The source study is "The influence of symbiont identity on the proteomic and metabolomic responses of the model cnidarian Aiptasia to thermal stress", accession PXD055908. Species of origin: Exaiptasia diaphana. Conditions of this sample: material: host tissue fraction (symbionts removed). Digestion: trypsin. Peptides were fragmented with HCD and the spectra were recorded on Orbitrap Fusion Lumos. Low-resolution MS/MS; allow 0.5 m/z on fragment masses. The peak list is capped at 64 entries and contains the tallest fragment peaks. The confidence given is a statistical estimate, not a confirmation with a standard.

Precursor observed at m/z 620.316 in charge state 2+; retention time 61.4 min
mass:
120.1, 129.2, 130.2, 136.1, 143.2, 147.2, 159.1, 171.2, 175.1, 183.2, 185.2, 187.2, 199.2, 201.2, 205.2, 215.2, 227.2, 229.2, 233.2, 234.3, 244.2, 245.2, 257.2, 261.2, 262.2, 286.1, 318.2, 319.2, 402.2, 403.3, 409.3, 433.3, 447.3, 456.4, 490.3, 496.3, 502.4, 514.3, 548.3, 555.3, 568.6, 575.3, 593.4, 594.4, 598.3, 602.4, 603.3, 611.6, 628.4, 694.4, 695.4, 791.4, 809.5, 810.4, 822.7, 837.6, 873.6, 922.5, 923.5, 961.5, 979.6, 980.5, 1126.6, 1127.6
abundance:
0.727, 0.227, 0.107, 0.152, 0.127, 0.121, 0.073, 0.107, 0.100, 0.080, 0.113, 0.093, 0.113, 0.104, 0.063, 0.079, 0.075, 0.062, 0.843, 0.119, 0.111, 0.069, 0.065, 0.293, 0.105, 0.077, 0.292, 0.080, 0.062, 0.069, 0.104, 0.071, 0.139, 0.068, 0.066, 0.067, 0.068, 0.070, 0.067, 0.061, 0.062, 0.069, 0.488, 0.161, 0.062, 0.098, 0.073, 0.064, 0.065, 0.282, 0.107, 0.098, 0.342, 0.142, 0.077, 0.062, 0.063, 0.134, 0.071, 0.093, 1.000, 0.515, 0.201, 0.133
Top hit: LFGLDTPSFDK
ID confidence: 0.99
Next best: none close
Modifications: none
Explained intensity: 70%
Bond coverage: 10 of 10
Organism: Exaiptasia diaphana
Observed mass: 1238.617 Da
Stretches of unproven order: none
Peaks accounted for:
979.6	y(9)
233.2	a(2)
120.1	Imm-F
980.5	y(9) isotope
593.4	y(5)
809.5	y(7)
261.2	b(2)
318.2	b(3)
694.4	y(6)
129.2	y(1)-H2O
1126.6	y(10)
594.4	y(5) isotope
810.4	y(7) isotope
922.5	y(8)
1127.6	y(10) isotope
147.2	y(1)
244.2	y(2)-H2O or b(2)-NH3
695.4	y(6) isotope
262.2	y(2)
409.3	y(3)
791.4	y(7)-H2O
961.5	y(9)-H2O
923.5	y(8) isotope
403.3	a(4)
575.3	y(5)-H2O
496.3	y(4)
490.3	y(9) 2+
611.6	parent-H2O 2+